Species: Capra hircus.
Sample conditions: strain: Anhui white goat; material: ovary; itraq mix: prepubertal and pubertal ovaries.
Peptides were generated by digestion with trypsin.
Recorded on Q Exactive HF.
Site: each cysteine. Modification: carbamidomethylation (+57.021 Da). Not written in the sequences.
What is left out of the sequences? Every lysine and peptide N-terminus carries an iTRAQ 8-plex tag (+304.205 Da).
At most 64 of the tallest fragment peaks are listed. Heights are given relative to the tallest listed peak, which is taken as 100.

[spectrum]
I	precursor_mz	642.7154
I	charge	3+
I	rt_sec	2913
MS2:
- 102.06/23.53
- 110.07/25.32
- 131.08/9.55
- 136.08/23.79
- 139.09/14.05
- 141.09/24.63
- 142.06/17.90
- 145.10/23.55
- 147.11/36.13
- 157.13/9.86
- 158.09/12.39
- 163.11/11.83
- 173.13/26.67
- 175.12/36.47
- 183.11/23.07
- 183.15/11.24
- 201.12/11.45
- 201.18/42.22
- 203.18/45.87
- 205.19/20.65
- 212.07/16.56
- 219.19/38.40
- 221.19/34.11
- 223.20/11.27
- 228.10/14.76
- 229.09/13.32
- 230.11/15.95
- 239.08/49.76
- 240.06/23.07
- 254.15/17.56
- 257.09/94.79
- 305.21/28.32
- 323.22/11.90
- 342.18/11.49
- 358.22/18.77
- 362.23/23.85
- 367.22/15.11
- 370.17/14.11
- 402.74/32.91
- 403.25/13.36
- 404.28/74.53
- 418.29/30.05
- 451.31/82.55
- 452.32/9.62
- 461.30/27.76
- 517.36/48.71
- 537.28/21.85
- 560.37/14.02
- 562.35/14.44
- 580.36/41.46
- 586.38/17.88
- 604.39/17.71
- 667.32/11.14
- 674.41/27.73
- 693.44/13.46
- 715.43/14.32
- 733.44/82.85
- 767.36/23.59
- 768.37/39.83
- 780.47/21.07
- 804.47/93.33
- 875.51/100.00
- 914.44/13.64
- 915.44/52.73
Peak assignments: 451.31 -> y1 | 580.36 -> y2 | 693.44 -> y3 | 780.47 -> y4 | 404.28 -> b1 | 517.36 -> b2 | 604.39 -> b3 | 733.44 -> b4 | 804.47 -> b5 | 875.51 -> b6 | 562.35 -> y2-18 | 586.38 -> b3-18 | 715.43 -> b4-18 | 102.06 -> E immonium | 305.21 -> tag ion
Best match: VLSEAAISASLEK
Estimated probability: 99%
Mods: only the fixed ones; Theoretical neutral mass: 1925.1295 Da; Explained intensity: 37%; Measured neutral mass: 1925.124 Da